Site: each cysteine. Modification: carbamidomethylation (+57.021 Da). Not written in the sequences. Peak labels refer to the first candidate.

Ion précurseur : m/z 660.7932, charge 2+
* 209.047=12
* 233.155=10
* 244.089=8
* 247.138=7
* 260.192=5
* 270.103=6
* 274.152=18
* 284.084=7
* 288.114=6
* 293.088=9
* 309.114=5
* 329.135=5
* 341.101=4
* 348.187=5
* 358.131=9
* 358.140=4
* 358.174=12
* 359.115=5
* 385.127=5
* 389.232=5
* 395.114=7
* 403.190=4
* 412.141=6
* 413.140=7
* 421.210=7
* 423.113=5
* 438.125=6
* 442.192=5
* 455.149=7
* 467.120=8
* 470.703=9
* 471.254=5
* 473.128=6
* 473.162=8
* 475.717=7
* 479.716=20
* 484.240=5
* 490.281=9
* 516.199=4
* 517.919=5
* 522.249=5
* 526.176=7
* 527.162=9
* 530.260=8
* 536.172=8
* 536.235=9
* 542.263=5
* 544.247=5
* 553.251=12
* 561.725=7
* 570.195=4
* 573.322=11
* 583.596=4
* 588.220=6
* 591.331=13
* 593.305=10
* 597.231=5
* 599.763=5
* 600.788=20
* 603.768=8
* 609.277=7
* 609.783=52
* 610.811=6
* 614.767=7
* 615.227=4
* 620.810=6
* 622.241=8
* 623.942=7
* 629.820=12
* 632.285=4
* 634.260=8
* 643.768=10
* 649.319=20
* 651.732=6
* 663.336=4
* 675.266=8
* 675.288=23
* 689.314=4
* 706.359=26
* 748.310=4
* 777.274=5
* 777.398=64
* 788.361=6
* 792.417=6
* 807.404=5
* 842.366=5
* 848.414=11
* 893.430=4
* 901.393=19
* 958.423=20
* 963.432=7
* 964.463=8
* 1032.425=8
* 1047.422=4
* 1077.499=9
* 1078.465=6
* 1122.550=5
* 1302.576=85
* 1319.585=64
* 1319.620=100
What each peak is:
  260.192 y2
  389.232 y3
  490.281 y4
  591.331 y5
  706.359 y6
  777.398 y7
  848.414 y8
  1077.499 y10
  603.768 y11^2
  244.089 b2
  358.140 b3
  473.162 b4
  615.227 b6
  573.322 y5-H2O
  530.260 y10-H2O^2
  341.101 b3-NH3
  455.149 b4-H2O
  526.176 b5-H2O
  527.162 b5-NH3
  597.231 b6-H2O
Assignment: NENDAADTTEIK
Match confidence: near certain
Competing matches: none close
PTMs: none
Molecular formula: C52H85N15O25
Mass error: -9.3 ppm
Observed mass: 1319.572 Da
Cleavage: one end was not made by the enzyme

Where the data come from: The digestion used trypsin.